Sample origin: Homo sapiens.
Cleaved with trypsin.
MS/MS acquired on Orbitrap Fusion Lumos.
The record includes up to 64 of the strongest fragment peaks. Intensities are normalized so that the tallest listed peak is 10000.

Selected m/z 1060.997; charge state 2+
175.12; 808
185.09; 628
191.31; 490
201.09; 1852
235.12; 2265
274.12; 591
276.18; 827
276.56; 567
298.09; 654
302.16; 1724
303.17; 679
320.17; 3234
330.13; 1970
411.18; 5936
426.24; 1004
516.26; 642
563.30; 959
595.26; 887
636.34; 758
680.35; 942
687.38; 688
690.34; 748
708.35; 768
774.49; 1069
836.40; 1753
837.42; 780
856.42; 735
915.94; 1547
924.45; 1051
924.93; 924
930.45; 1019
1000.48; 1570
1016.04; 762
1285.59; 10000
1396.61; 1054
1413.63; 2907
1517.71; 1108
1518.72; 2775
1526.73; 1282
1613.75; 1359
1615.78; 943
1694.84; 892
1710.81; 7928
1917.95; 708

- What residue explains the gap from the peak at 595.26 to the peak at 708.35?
  The two peaks differ by 113.09; this matches leucine or isoleucine (L/I), residue mass 113.08.

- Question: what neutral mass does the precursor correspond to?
  A neutral mass of 2119.979 Da follows from (m/z − 1.00728) × 2.

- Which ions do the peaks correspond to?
  175.12 is y1 | 636.34 is y5 | 930.45 is y7 | 1285.59 is y10 | 1413.63 is y11 | 1526.73 is y12 | 1613.75 is y13 | 1710.81 is y14 | 924.45 is y15²⁺ | 274.12 is b2 | 411.18 is b3 | 595.26 is b5 | 708.35 is b6 | 836.40 is b7 | 1396.61 is y11-NH3 | 690.34 is b6-H2O | 680.35 is a6 | 185.09 is PS internal | 235.12 is HP internal | 298.09 is C[Carbamidomethyl]H internal

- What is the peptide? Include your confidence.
  #1 LC[Carbamidomethyl]HPSLQPEEYMAYVQR | firm

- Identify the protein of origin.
  Protein OS-9 (OS9, Q13438), residues 245 to 261.